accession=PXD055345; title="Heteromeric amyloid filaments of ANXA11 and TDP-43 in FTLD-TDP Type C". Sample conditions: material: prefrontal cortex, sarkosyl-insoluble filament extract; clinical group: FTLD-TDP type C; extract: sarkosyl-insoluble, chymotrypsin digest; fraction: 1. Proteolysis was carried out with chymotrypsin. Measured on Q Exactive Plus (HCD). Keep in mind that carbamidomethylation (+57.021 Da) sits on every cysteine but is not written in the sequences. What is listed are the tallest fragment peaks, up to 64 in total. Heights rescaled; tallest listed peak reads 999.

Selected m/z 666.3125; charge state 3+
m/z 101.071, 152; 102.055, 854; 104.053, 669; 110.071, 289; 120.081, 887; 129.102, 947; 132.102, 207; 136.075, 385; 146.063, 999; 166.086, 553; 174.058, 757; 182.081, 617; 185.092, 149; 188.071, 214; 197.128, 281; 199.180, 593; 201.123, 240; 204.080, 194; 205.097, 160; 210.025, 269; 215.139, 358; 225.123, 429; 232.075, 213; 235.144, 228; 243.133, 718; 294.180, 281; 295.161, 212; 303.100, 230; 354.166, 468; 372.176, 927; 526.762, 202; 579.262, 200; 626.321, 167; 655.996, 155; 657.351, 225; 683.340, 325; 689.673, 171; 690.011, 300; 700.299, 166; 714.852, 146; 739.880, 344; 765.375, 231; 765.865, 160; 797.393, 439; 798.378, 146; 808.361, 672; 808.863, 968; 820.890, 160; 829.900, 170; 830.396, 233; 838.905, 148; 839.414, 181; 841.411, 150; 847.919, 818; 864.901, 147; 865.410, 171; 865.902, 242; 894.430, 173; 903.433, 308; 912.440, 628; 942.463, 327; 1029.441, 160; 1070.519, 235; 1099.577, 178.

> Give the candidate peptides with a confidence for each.
[+42.0106]-METDLNSQDRKDLDKF, almost certain, 99%

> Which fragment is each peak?
101.071 [imm. Q], 102.055 [imm. E], 104.053 [imm. M], 120.081 [imm. F], 146.063 [a1], 166.086 [y1], 174.058 [b1], 294.180 [y2], 303.100 [b2], 626.321 [y10^2], 683.340 [y11^2], 739.880 [y12^2], 797.393 [y13^2], 838.905 [y14-H2O^2], 839.414 [y14-H2O^2 M+1], 847.919 [y14^2], 903.433 [y15-H2O^2], 912.440 [y15^2]

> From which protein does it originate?
Autophagy-related protein 13 (ATG13, O75143), residues 1 to 16.

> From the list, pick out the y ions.
y1, y2, y10, y11, y12, y13, y14 and y15.

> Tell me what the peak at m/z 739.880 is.
The ion y12^2 gives the peak at m/z 739.880; it corresponds to the last 12 residues (LNSQDRKDLDKF), charge 2+.

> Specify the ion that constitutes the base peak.
mz=146.063; ion=a1; description=the first residue (M), charge 1+, minus CO